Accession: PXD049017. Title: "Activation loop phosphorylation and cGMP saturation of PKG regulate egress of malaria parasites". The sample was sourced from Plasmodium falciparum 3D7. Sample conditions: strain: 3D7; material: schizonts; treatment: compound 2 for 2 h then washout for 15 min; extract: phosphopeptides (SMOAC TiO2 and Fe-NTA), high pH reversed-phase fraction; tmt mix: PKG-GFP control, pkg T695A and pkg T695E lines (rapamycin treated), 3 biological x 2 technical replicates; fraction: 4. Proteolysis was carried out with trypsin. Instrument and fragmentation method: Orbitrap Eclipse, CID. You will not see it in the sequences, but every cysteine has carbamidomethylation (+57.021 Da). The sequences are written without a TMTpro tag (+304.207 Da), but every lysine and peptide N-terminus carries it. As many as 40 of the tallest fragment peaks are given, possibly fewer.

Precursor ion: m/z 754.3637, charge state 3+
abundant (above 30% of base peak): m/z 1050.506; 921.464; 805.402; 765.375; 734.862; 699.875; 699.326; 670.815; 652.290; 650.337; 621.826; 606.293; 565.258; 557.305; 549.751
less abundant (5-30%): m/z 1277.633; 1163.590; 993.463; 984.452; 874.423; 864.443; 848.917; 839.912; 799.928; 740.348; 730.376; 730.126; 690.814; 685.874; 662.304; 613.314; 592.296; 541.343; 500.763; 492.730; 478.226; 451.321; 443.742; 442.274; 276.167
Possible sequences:
1. HVS(+79.97)FENLEGVISSSDTR (very high, 99%)
Monoisotopic mass: 2260.0697 Da
Mass error: -0.2 ppm
Intensity explained: 90%
Backbone bonds with an ion: 12 of 16
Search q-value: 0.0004
From protein: Serine/threonine protein kinase, putative (PF3D7_1356800, Q8IDD4)
Position in protein: 3716-3732
Species: Plasmodium falciparum
Neutral mass: 2260.069 Da
Stretches of unproven order: S3-E5, S14-D15, T16-R17
Annotation: {"276.167": "y2", "442.274": "b1", "443.742": "b5-H3PO4++", "478.226": "y4", "492.730": "b5++", "500.763": "b6-H3PO4++", "541.343": "b2", "549.751": "b6++", "557.305": "b7-H3PO4++", "565.258": "y5", "606.293": "b7++", "621.826": "b8-H3PO4++", "650.337": "b9-H3PO4++", "652.290": "y6", "662.304": "b8-NH3++", "670.815": "b8++", "690.814": "b9-NH3++", "699.326": "b9++", "699.875": "b10-H3PO4++", "740.348": "b10-NH3++", "765.375": "y7", "799.928": "b12-H3PO4++", "805.402": "b11++", "839.912": "b12-H2O++", "848.917": "b12++", "864.443": "y8", "921.464": "y9", "984.452": "b5", "993.463": "b15++", "1050.506": "y10", "1163.590": "y11", "1277.633": "y12"}